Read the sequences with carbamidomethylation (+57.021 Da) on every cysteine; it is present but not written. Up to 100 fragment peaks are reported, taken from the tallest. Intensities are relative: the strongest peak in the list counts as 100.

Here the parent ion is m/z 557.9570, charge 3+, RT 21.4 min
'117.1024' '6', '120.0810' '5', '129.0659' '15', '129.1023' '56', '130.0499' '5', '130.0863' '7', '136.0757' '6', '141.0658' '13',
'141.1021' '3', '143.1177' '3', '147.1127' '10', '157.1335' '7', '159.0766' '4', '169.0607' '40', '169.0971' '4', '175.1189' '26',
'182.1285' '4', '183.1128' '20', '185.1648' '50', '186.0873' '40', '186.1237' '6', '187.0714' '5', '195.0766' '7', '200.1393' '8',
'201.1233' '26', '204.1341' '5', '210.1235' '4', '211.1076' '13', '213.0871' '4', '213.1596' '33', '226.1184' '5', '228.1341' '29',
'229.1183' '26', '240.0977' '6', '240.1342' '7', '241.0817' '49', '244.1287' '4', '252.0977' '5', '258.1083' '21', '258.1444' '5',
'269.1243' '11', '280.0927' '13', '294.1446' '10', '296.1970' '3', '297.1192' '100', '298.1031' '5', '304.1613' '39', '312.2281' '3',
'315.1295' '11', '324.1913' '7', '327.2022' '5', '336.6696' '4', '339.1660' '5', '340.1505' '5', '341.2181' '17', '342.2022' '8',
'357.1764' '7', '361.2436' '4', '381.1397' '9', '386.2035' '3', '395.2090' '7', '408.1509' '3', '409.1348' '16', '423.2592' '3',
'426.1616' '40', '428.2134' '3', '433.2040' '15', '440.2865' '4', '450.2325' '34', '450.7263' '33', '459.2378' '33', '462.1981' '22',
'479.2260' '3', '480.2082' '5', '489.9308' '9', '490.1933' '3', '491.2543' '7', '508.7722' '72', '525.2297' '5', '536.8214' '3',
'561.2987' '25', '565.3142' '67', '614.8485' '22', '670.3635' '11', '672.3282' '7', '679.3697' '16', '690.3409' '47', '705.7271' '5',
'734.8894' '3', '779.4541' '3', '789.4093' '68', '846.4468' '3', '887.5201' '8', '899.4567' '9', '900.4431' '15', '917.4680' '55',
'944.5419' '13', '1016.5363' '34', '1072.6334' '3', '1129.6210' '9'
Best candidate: EGQEVIVQVEKEER, 0.99
Mods: none
Chemical formula: C70H118N20O27
Theoretical neutral mass: 1670.8475 Da
Precursor mass error: +1.0 ppm
Bonds covered: 12 of 13
Source protein: Ribonuclease E (rne, B6EIZ2)
Species: Aliivibrio salmonicida
Explained peaks: {"a2": 159.0766, "b2-H2O": 169.0607, "y1": 175.1189, "internal VI-CO": 185.1648, "internal GQ": 186.0873, "b2": 187.0714, "internal VQ-CO": 200.1393, "internal EV-CO": 201.1233, "internal EV-H2O": 211.1076, "internal VI": 213.1596, "internal VQ": 228.1341, "internal EV": 229.1183, "internal QE-H2O": 240.0977, "internal EK-H2O": 240.1342, "internal QE": 258.1083, "internal EK": 258.1444, "b3-H2O": 297.1192, "b3-NH3": 298.1031, "y2": 304.1613, "internal VIV": 312.2281, "b3": 315.1295, "internal EVI-H2O": 324.1913, "internal VQV": 327.2022, "y5-H2O^2": 336.6696, "internal QEV-H2O": 339.1660, "internal IVQ": 341.2181, "internal EVI": 342.2022, "internal QEV": 357.1764, "y6-H2O^2": 386.2035, "y6^2": 395.2090, "b4-H2O": 426.1616, "y3": 433.2040, "internal VIVQ": 440.2865, "y7-H2O^2": 450.2325, "y7-NH3^2": 450.7263, "y7^2": 459.2378, "y8^2": 508.7722, "b5-H2O": 525.2297, "y4": 561.2987, "y9^2": 565.3142, "y10^2": 614.8485, "y11-H2O^2": 670.3635, "y5-H2O": 672.3282, "y11^2": 679.3697, "y5": 690.3409, "y12-NH3^2": 734.8894, "y6": 789.4093, "y7-H2O": 899.4567, "y7-NH3": 900.4431, "y7": 917.4680, "y8": 1016.5363, "y9": 1129.6210}

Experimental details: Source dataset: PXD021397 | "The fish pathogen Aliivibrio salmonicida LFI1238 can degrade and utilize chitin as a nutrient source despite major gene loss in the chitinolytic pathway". The sample under study is from Aliivibrio salmonicida LFI1238. Recorded for this sample: strain: LFI1238; medium: minimal medium with 1% beta-chitin as sole carbon source; time: mid-exponential phase. enzyme=trypsin. Instrument and fragmentation method: Q Exactive, HCD.